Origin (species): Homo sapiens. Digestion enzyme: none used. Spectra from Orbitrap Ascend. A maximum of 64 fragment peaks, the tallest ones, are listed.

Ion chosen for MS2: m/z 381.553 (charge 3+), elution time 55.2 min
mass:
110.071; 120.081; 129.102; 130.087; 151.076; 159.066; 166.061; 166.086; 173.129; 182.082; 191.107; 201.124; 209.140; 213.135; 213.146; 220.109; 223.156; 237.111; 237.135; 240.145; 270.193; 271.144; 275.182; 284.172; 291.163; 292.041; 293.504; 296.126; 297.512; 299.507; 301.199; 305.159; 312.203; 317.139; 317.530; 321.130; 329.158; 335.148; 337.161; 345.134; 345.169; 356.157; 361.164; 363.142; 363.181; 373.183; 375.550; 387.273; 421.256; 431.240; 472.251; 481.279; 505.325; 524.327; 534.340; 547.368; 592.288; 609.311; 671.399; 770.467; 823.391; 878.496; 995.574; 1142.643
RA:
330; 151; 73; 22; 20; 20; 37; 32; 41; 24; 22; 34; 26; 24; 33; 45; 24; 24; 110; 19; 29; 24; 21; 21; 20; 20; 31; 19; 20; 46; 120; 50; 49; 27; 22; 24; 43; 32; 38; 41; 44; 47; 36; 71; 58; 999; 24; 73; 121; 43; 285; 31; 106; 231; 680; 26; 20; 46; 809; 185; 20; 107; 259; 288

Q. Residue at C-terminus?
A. Phenylalanine, written F.

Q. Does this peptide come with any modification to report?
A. No reportable modification.

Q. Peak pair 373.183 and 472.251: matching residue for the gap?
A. Taking the difference yields 99.068, in agreement with valine (V), residue mass 99.068.

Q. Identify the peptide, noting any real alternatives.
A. RTDVHIRVF, 0.99

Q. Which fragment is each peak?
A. 110.071 -> imm H, 120.081 -> imm F, 166.086 -> y1, 209.140 -> int. VH-CO, 237.135 -> int. VH, 240.145 -> b2-H2O, 270.193 -> int. IR, 305.159 -> b5++, 356.157 -> b3-NH3, 373.183 -> b3, 375.550 -> prec-H2O+++, 421.256 -> y3, 431.240 -> b7-NH3++, 472.251 -> b4, 534.340 -> y4, 592.288 -> b5-NH3, 609.311 -> b5, 671.399 -> y5, 770.467 -> y6, 878.496 -> b7, 1142.643 -> prec

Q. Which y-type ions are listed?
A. y1, y3, y4, y5 and y6.

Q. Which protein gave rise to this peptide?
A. Dolichyl-diphosphooligosaccharide--protein glycosyltransferase subunit TUSC3 (TUSC3, Q13454), residues 185 to 193.